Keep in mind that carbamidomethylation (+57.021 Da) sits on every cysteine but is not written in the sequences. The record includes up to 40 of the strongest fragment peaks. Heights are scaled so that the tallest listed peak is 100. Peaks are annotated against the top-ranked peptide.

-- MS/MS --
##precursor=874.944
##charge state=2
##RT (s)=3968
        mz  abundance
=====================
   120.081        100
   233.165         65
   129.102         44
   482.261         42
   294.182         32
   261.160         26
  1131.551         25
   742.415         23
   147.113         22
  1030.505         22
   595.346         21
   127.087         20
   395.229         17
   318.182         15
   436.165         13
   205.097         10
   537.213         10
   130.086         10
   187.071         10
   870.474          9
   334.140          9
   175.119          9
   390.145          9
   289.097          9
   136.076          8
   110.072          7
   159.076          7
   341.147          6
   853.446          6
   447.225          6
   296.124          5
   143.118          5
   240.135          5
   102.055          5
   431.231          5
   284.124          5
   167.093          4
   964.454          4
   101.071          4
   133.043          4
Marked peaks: 101.071 immonium Q, 102.055 immonium E, 120.081 immonium F, 129.102 y1-H2O, 130.086 y1-NH3, 133.043 immonium C(cam), 147.113 y1, 159.076 internal GE-CO, 187.071 internal GE, 205.097 internal FG, 233.165 a2, 261.160 b2, 289.097 internal CQ, 294.182 y2, 318.182 b3, 334.140 internal FGE, 390.145 internal TCQ, 395.229 y3, 436.165 internal CQF, 447.225 b4, 482.261 y4, 537.213 internal TCQF, 595.346 y5, 742.415 y6, 853.446 y7-NH3, 870.474 y7, 1030.505 y8, 1131.551 y9
ID: LFGEK(carb)TCQFLSTFK
Confidence: very likely, 90%
Other candidates: (carb)-LFGEKTCQFLSTFK (long shot, 10%)
Modified residues: carbamylation on K5; Formula: C80H121N19O23S; Calculated mass: 1747.8603 Da; Matched intensity: 87%; Bond coverage: 12 of 13; Organism: Homo sapiens; Precursor neutral mass: 1747.873 Da; Order not fixed by the main ion series: L1-F2

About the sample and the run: Species of origin: Homo sapiens. Experimental condition: clinical group: histologically normal; time: adult; material: CD4+ T cells; extract: SDS-PAGE gel protein fractionation; method: gel fractionation, LTQ Orbitrap Velos; fraction: 22. Protease used: trypsin. Fragment ions were generated by HCD.